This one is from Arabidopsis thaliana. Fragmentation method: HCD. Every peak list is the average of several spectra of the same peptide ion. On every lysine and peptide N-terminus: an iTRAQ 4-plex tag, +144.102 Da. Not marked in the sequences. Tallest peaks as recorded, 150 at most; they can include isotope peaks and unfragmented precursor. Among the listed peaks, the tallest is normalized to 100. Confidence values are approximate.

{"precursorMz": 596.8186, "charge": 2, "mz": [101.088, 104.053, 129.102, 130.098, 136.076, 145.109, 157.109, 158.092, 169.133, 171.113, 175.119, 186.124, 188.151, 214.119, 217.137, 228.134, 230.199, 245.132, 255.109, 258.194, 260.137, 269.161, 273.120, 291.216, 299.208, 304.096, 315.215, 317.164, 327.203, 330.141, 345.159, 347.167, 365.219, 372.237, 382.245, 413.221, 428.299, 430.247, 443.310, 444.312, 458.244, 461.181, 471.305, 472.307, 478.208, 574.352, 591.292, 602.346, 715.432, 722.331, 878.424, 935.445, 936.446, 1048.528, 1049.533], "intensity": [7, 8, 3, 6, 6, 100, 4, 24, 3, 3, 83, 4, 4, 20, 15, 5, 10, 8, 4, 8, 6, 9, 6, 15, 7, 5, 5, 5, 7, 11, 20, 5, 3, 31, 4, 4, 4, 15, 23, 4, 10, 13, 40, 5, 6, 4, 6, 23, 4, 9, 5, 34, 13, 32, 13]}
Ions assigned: 175.119 -> y(1), 347.167 -> y(3), 478.208 -> y(4), 591.292 -> y(5), 722.331 -> y(6), 878.424 -> y(8), 935.445 -> y(9), 258.194 -> b(1), 315.215 -> b(2), 372.237 -> b(3), 471.305 -> b(4), 602.346 -> b(5), 715.432 -> b(6), 157.109 -> y(1)-18, 158.092 -> y(1)-17, 273.120 -> y(2)-17, 330.141 -> y(3)-17, 461.181 -> y(4)-17, 230.199 -> a(1), 443.310 -> a(4), 574.352 -> a(5), 214.119 -> GGV internal, 217.137 -> MI-28 internal, 245.132 -> MI internal, 304.096 -> MGD internal, 345.159 -> GGVM internal, 104.053 -> imm(M), 145.109 -> intact tag, 444.312 -> a(4) iso1, 472.307 -> b(4) iso1, 936.446 -> y(9) iso1
Likeliest peptide: IGGVMIMGDR
Match confidence: 0.99
Alternative assignments: none
Modified residues: only the fixed ones
Molecular formula: C47[13C]3H89N14[15N]O14S2
Theoretical neutral mass: 1191.6226 Da
Explained intensity: 75%
Order taken from the database: G8-D9